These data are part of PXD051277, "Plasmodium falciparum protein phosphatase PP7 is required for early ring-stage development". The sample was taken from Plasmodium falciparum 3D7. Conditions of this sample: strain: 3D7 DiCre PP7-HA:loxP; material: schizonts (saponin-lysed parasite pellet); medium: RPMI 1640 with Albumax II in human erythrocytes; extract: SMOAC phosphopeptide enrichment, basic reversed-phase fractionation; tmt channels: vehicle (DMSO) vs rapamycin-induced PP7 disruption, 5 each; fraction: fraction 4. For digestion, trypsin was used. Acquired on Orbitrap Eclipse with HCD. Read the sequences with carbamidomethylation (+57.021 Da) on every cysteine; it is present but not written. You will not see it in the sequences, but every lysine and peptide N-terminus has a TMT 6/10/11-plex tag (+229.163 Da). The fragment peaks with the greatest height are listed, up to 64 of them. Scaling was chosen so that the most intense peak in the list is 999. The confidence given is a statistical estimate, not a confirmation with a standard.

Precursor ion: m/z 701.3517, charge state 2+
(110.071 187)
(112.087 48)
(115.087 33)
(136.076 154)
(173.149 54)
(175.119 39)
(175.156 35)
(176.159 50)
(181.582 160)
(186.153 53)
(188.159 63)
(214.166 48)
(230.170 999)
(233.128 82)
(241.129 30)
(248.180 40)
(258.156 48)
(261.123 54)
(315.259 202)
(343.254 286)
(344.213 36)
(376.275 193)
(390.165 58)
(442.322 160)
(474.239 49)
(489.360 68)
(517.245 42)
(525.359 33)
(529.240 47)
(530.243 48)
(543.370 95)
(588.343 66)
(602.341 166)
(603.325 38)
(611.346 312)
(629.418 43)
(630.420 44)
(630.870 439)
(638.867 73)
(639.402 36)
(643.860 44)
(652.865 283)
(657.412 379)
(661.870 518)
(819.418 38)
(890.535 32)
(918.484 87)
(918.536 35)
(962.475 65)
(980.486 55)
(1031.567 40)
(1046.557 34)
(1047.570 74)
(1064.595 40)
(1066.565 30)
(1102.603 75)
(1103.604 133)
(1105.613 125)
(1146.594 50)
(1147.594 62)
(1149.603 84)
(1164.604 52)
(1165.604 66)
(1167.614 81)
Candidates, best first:
1. IVTNPYERT[+79.9663] 0.65
2. IVTNPY[+79.9663]ERT 0.35
The peaks do not settle the modification site.
Protein: Polyadenylate-binding protein 2, putative (PF3D7_0923900, Q8I2R8)
Taxon: Plasmodium falciparum
Precursor neutral mass: 1400.689 Da
Labelled peaks, taking the likeliest candidate:
(110.071 187) unknown
(112.087 48) Imm-R-NH3
(115.087 33) unknown
(136.076 154) Imm-Y
(173.149 54) unknown
(175.119 39) unknown
(175.156 35) unknown
(176.159 50) unknown
(181.582 160) unknown
(186.153 53) unknown
(188.159 63) unknown
(214.166 48) unknown
(230.170 999) tag ion
(233.128 82) unknown
(241.129 30) unknown
(248.180 40) unknown
(258.156 48) y2-H3PO4
(261.123 54) unknown
(315.259 202) a1
(343.254 286) b1
(344.213 36) unknown
(376.275 193) unknown
(390.165 58) unknown
(442.322 160) b2
(474.239 49) unknown
(489.360 68) unknown
(517.245 42) unknown
(525.359 33) b3-H2O
(529.240 47) unknown
(530.243 48) unknown
(543.370 95) b3
(588.343 66) unknown
(602.341 166) unknown
(603.325 38) unknown
(611.346 312) unknown
(629.418 43) a4
(630.420 44) unknown
(630.870 439) unknown
(638.867 73) unknown
(639.402 36) b4-H2O
(643.860 44) unknown
(652.865 283) unknown
(657.412 379) b4
(661.870 518) unknown
(819.418 38) unknown
(890.535 32) unknown
(918.484 87) unknown
(918.536 35) unknown
(962.475 65) unknown
(980.486 55) unknown
(1031.567 40) unknown
(1046.557 34) unknown
(1047.570 74) unknown
(1064.595 40) unknown
(1066.565 30) unknown
(1102.603 75) unknown
(1103.604 133) unknown
(1105.613 125) unknown
(1146.594 50) unknown
(1147.594 62) unknown
(1149.603 84) unknown
(1164.604 52) unknown
(1165.604 66) unknown
(1167.614 81) unknown